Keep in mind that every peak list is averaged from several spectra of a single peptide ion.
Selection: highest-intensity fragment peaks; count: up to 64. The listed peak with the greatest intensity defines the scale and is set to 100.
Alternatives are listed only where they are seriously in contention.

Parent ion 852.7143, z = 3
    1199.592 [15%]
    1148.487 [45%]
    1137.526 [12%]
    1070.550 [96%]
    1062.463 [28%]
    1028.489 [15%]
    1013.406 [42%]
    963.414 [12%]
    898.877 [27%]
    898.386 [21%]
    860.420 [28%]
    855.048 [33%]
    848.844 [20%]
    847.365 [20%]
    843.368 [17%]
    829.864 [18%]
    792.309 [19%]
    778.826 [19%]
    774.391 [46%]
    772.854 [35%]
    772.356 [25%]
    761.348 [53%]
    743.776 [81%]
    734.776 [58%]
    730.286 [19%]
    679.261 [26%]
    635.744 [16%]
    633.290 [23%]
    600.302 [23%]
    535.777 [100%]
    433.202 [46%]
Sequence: LFGDPC(+57.02)HADPC(+57.02)SEPLVQDGQWK
Conf.: secure, 99%
PTMs: carbamidomethylation on C6 and carbamidomethylation on C11 | Molecular formula: C111H162N30O36S2 | Calculated monoisotopic mass: 2555.1209 Da | Explained intensity: 79% | Bonds covered: 11 of 21
Identified fragments: {"433.202": "b(4)", "535.777": "y(9)++", "600.302": "y(10)++", "633.290": "y(5)", "635.744": "b(11)++", "679.261": "b(12)++", "734.776": "b(13)-H2O++", "743.776": "b(13)++", "761.348": "y(6)", "772.356": "y(13)++", "772.854": "y(13)++ 13C", "792.309": "b(14)++", "829.864": "y(14)++", "848.844": "b(15)++", "860.420": "y(7)", "898.386": "b(8)", "1013.406": "b(9)", "1062.463": "y(18)++", "1070.550": "y(9)", "1148.487": "y(20)++", "1199.592": "y(10)"}

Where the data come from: Organism: Zea mays. Fragmentation mode: CID.